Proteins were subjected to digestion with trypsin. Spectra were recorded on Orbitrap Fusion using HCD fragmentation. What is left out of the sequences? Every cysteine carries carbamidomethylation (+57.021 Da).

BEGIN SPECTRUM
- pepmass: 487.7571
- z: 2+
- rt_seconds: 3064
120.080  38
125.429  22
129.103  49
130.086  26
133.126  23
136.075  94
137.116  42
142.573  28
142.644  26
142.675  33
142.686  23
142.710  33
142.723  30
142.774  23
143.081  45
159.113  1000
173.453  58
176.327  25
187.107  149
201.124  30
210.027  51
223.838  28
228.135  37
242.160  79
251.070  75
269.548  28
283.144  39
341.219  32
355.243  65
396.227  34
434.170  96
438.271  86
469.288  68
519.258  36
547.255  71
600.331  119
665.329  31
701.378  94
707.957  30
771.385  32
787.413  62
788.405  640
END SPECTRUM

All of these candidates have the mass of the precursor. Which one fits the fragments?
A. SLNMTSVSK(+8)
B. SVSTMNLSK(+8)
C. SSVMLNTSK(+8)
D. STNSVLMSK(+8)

Candidate B, SVSTMNLSK(+8).

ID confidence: near certain
Marked peaks: 242.160 -> y2, 355.243 -> y3, 469.288 -> y4, 600.331 -> y5, 701.378 -> y6, 788.405 -> y7, 187.107 -> b2, 137.116 -> y1-18, 771.385 -> y7-17, 159.113 -> a2, 201.124 -> int(LS), 228.135 -> int(NL), 434.170 -> int(STMN)